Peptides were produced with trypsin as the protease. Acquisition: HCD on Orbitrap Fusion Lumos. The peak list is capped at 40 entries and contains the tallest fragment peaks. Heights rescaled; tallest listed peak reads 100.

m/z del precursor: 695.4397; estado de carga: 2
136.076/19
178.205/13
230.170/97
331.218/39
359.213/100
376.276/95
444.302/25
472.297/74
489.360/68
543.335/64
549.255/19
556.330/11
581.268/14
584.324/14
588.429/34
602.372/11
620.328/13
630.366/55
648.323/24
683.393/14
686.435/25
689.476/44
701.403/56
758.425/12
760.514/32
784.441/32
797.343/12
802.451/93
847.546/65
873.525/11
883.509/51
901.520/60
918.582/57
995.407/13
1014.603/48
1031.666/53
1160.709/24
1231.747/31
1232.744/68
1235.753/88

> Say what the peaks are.
* 376.276 = y1 +K(tmt)
* 489.360 = y2 +I
* 588.429 = y3 +V
* 689.476 = y4 +T
* 760.514 = y5 +A
* 847.546 = y6 +S
* 918.582 = y7 +A
* 1031.666 = y8 +L
* 359.213 = b1 +(tmt)-E
* 472.297 = b2 +L
* 543.335 = b3 +A
* 630.366 = b4 +S
* 701.403 = b5 +A
* 802.451 = b6 +T
* 901.520 = b7 +V
* 1014.603 = b8 +I
* 683.393 = b5-H2O
* 784.441 = b6-H2O
* 883.509 = b7-H2O
* 331.218 = a1
* 444.302 = a2
* 602.372 = a4
* 873.525 = a7
* 686.435 = precursor-H2O^2+
* 230.170 = cleaved tag

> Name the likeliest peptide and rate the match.
(tmt)-ELASATVIK(tmt) [very high, 99%]